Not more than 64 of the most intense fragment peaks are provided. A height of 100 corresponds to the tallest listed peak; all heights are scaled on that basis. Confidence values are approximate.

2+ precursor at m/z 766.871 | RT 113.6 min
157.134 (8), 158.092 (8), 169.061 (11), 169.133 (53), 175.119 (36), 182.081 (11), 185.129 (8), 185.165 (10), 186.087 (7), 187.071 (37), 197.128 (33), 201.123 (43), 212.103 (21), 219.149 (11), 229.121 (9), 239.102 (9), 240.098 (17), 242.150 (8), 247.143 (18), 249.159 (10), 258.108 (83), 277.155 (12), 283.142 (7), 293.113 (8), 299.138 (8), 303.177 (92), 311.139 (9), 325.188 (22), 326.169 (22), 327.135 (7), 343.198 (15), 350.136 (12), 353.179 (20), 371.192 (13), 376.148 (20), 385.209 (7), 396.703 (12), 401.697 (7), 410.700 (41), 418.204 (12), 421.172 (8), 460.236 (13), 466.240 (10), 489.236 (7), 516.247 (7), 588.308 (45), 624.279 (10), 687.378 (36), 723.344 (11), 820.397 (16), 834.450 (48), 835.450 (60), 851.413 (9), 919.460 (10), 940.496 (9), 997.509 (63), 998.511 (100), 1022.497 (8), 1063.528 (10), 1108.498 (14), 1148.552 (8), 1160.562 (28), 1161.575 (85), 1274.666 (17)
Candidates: {"DIPVEQAASHVFGY": "uncertain"}
Observed mass: 1531.727 Da
Assigned peaks: 182.08: y1; 239.10: y2; 851.41: y8; 1108.50: y10; 229.12: b2; 326.17: b3; 516.25: b10-NH3++; 201.12: a2

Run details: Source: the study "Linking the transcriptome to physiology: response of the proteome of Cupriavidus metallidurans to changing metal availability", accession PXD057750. Material from Cupriavidus metallidurans CH34 was analysed. The sample: medium: Tris-buffered mineral salt medium with sodium gluconate. Enzymatic digestion was performed using trypsin. Spectra were acquired by HCD fragmentation; the instrument was Orbitrap Exploris 480.